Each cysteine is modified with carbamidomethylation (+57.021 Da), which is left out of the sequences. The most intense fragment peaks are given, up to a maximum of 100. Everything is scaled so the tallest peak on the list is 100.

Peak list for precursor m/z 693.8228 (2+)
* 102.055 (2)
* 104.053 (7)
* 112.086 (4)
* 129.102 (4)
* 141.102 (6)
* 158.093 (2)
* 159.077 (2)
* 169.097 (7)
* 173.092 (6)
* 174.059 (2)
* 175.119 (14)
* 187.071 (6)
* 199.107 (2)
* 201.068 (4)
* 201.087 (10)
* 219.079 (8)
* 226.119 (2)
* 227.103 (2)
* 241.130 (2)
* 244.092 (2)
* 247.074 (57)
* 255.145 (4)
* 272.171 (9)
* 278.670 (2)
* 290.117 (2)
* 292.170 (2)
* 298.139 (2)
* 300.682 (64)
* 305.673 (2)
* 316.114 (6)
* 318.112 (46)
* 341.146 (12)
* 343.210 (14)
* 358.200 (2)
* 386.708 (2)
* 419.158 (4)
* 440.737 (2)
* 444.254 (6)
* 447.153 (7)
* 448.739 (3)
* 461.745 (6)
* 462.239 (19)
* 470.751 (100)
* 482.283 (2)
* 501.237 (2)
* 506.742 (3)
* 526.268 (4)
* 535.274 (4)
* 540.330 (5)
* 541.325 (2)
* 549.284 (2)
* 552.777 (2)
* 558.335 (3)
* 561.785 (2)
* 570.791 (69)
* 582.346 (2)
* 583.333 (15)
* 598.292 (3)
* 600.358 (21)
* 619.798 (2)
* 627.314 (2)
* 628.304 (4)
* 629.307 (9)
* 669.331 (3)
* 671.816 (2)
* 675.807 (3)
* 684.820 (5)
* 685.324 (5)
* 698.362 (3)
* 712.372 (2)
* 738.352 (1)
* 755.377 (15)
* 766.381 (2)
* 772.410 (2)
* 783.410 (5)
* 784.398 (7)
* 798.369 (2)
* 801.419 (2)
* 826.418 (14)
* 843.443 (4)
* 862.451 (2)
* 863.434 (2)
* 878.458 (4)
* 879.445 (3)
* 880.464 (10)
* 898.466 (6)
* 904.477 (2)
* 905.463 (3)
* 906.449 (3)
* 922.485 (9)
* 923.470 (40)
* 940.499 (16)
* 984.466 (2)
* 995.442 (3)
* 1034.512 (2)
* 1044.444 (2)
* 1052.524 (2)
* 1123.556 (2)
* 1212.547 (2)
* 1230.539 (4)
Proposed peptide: MDAEPAGDTRAPR - very high
Elemental formula: C55H91N19O21S
Monoisotopic mass: 1385.6358 Da
Error: -3.4 ppm
Matched intensity: 76%
Neutral mass: 1385.631 Da
Identified fragments:
y_9++ 470.751
y_11++ 570.791
b_2+ 247.074
b_3+ 318.112
y_9-NH3+ 923.470
y_5+ 600.358
y_9-NH3++ 462.239
y_9+ 940.499
y_5-NH3+ 583.333
y_7-NH3+ 755.377
y_1+ 175.119
y_8-NH3+ 826.418
y_3+ 343.210
int PAGD 341.146
int AE 201.087
y_2+ 272.171
y_9-H2O+ 922.485
a_2+ 219.079
immonium M 104.053
b_4+ 447.153
int PA 169.097
int DAE 316.114
int PA-CO 141.102
int DA 187.071
int AE-CO 173.092
y_9-H2O++ 461.745
precursor-H2O++ M+1 685.324
precursor-H2O++ 684.820
a_4+ 419.158
y_10-H2O++ 526.268
y_10++ 535.274
y_8+ 843.443
y_12++ 628.304
y_2-NH3+ 255.145
immonium R-NH3 112.086
int PAGDTR 598.292
y_6-NH3+ 698.362
int DA-CO 159.077
y_7+ 772.410
int PAG 226.119
immonium E 102.055
y_7++ 386.708
y_6++ 358.200
a_3+ 290.117
y_4-NH3+ 482.283
y_11-H2O++ 561.785
b_10+ 1044.444
int AGD 244.092
y_5-H2O+ 582.346
y_12-NH3++ 619.798
y_10-NH3+ 1052.524
b_12+ 1212.547
y_11-NH3+ 1123.556
int AEP 298.139
int EP-CO 199.107
y_1-NH3+ 158.093
int EP 227.103

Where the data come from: Conditions of this sample: run type: standard. Fragmentation type: HCD. Source: synthetic peptides.